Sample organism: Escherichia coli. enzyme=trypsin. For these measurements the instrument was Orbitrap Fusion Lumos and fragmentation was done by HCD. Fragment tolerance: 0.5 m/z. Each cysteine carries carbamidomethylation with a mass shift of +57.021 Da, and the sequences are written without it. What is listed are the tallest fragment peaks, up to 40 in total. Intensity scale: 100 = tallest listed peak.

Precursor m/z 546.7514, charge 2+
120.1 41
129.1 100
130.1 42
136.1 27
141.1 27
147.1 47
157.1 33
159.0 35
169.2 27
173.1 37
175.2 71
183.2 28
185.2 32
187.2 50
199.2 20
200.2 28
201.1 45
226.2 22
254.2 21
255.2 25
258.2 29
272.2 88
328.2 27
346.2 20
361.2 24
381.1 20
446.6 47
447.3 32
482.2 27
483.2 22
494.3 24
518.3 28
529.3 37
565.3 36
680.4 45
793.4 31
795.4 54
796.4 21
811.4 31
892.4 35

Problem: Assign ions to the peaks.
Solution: 175.2 y1 +R, 494.3 y4 +TFA, 565.3 y5 +A, 680.4 y6 +D, 795.4 y7 +D, 892.4 y8 +P, 482.2 y9²⁺ +A, 201.1 b2 +EA, 157.1 y1-H2O, 183.2 b2-H2O, 173.1 a2, 120.1 imm F, 796.4 y7 13C

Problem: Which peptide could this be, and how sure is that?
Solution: EAPDDATFAR, very high, 99%

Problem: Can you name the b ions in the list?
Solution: b2.

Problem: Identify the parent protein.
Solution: Protein YnjB (ynjB, P76223), residues 213 to 222.

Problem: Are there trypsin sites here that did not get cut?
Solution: No missed sites.